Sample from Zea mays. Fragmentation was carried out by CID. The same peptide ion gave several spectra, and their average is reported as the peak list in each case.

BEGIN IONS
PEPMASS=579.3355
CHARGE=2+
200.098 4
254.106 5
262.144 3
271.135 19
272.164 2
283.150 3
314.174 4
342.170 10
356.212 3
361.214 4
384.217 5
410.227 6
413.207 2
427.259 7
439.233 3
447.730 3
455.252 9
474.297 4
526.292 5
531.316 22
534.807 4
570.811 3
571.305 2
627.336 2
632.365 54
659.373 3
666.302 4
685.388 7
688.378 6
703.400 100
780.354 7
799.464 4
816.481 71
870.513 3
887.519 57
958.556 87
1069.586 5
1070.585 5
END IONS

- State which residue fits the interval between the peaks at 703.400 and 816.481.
  Peak-to-peak difference 113.081; matches leucine or isoleucine (L/I), residue mass 113.084.

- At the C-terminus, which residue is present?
  It is arginine (R).

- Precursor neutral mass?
  Applying (m/z − 1.00728) × 2 yields 1156.656 Da.

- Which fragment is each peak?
  262.14	y2
361.21	y3
474.30	y4
531.32	y5
632.37	y6
703.40	y7
816.48	y8
887.52	y9
958.56	y10
200.10	b2
271.14	b3
342.17	b4
455.25	b5
526.29	b6
627.34	b7
685.39	y7-H2O
799.46	y8-NH3
1069.59	y11-NH3
534.81	y11-H2O++
254.11	b3-NH3
314.17	a4
427.26	a5
570.81	prec-NH3++
384.22	internal QAAL
571.31	prec-NH3++ 13C
1070.59	y11-NH3 13C

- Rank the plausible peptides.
  1. AQAALATGLVSR (prob. 0.99)